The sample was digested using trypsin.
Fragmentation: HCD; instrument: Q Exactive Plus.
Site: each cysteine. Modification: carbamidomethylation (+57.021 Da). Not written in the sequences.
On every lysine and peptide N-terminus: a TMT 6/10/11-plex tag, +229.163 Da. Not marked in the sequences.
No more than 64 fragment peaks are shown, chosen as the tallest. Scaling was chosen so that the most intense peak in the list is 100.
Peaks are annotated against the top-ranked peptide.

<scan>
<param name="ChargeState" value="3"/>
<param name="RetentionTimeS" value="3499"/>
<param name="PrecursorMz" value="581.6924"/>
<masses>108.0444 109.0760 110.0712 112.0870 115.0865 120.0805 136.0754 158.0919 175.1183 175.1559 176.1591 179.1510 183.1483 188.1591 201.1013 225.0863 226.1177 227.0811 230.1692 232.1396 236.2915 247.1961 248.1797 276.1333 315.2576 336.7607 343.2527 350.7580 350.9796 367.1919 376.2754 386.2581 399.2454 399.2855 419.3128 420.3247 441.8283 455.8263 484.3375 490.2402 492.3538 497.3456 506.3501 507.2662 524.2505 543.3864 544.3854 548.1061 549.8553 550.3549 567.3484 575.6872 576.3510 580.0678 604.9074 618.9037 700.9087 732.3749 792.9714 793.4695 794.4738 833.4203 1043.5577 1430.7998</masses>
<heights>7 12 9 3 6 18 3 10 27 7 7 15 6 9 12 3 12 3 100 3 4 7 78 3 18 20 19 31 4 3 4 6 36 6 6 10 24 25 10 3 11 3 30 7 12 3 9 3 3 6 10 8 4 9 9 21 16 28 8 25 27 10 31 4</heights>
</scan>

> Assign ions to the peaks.
175.1183 y1; 232.1396 y2; 507.2662 y4; 732.3749 y6; 833.4203 y7; 1043.5577 y9; 700.9087 y10(2+); 343.2527 b1; 350.7580 b2(2+); 399.2855 b3(2+); 455.8263 b4(2+); 506.3501 b5(2+); 618.9037 b7(2+); 158.0919 y1-17; 490.2402 y4-17; 497.3456 b5-18(2+); 315.2576 a1; 575.6872 parent-18(3+); 112.0870 immonium R-17; 120.0805 immonium F; 230.1692 intact tag

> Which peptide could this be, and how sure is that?
IKPLTPQFQGR
Est. probability: 99%

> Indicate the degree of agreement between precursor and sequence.
The computed m/z is 581.6942; the error is therefore -3.2 ppm.